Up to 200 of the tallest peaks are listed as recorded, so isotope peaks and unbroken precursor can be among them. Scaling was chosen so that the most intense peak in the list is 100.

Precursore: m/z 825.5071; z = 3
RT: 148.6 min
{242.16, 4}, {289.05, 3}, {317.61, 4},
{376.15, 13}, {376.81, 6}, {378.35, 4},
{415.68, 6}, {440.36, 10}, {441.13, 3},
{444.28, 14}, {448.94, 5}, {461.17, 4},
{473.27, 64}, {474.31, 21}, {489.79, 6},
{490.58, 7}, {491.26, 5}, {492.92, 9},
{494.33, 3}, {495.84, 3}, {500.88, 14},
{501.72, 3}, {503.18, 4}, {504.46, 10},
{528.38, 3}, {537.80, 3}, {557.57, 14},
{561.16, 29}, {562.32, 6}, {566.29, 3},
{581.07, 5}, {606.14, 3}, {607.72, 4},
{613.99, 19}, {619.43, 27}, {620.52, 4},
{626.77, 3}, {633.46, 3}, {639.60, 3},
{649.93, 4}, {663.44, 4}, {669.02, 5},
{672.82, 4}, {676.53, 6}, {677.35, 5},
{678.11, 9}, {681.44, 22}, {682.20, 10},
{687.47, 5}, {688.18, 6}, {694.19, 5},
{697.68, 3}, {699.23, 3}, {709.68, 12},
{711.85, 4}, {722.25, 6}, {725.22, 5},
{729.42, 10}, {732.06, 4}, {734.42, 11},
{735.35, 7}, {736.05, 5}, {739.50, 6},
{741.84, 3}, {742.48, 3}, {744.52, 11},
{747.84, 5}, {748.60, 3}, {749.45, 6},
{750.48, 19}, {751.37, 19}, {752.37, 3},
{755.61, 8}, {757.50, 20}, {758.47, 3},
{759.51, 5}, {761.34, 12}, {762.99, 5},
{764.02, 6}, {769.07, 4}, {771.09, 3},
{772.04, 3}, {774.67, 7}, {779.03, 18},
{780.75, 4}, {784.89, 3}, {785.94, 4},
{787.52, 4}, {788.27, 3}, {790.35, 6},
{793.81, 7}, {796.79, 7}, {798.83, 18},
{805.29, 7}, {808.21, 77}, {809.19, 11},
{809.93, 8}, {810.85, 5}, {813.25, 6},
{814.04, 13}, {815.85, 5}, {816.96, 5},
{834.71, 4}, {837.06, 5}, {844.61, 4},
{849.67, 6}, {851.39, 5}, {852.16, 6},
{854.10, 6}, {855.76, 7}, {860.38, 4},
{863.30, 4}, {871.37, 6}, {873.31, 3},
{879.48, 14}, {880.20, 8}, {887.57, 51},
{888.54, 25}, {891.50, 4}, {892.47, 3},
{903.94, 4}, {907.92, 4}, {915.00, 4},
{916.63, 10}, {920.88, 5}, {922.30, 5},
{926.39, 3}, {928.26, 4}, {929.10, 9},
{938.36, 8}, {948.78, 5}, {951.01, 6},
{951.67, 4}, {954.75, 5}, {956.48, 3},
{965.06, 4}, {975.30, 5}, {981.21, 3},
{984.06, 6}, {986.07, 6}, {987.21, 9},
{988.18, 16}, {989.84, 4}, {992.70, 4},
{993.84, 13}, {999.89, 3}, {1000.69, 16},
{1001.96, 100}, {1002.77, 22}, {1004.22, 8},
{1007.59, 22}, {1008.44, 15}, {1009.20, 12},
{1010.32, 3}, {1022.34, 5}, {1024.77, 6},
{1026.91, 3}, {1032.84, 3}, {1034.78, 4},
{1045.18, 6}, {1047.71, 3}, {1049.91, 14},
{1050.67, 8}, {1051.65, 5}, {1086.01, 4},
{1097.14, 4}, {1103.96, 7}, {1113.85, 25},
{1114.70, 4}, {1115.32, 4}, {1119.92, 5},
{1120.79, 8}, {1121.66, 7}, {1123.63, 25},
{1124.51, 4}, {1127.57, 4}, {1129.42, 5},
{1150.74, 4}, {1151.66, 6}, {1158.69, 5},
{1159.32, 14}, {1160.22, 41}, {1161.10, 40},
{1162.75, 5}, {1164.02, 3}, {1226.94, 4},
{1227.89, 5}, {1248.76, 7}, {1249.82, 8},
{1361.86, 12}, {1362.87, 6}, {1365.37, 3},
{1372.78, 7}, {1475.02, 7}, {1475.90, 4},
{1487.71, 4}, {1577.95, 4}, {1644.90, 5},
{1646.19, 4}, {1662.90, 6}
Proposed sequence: (tmt)-FLEMEQLQLILGK(tmt)PK(tmt)
Certainty: secure, 99%
Modifications: a TMT 6/10/11-plex tag on the N-terminus, a TMT 6/10/11-plex tag on K13 and a TMT 6/10/11-plex tag on K15
Elemental formula: C107[13C]12H199N22[15N]3O28S
Monoisotopic mass: 2473.4951 Da
Error: +1.8 ppm
Matched intensity: 37%
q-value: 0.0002
Order taken from the database: L2-E3, P14-K15
Matched peaks: [(440.36, "b5^2+"), (444.28, "y4^2+"), (473.27, "y2"), (474.31, "y2 M+1"), (500.88, "y5^2+"), (504.46, "b6^2+"), (557.57, "y6^2+"), (561.16, "b7^2+"), (613.99, "y7^2+"), (619.43, "b3"), (620.52, "b3 M+1"), (678.11, "y8^2+"), (681.44, "b9^2+"), (734.42, "y9^2+"), (750.48, "b4"), (798.83, "y10^2+"), (814.04, "b12-H2O^2+"), (879.48, "b5"), (887.57, "y4"), (888.54, "y4 M+1"), (1000.69, "y5"), (1001.96, "b13^2+"), (1007.59, "b6"), (1008.44, "b6 M+1"), (1049.91, "y14^2+"), (1113.85, "y6"), (1114.70, "y6 M+1"), (1120.79, "b7"), (1121.66, "b7 M+1"), (1226.94, "y7"), (1248.76, "b8"), (1361.86, "b9"), (1362.87, "b9 M+1"), (1644.90, "b12")]

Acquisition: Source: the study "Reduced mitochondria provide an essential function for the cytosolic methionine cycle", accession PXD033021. The sample was obtained from Paratrimastix pyriformis. The study maps the subcellular proteome of the free-living anaerobic flagellate Paratrimastix pyriformis, which has reduced mitochondria, using LOPIT. Differential centrifugation fractions were TMT-labelled, pooled into one multiplex and split into high-pH reversed-phase fractions, to assign proteins to organelles including those of one-carbon folate metabolism. The sample: material: cells; tmt channels: differential centrifugation subcellular fractions (LOPIT). The peptides result from digestion with trypsin. Note that the data were acquired on Orbitrap Fusion with CID fragmentation. Expect fragment mass errors of up to 0.5 m/z.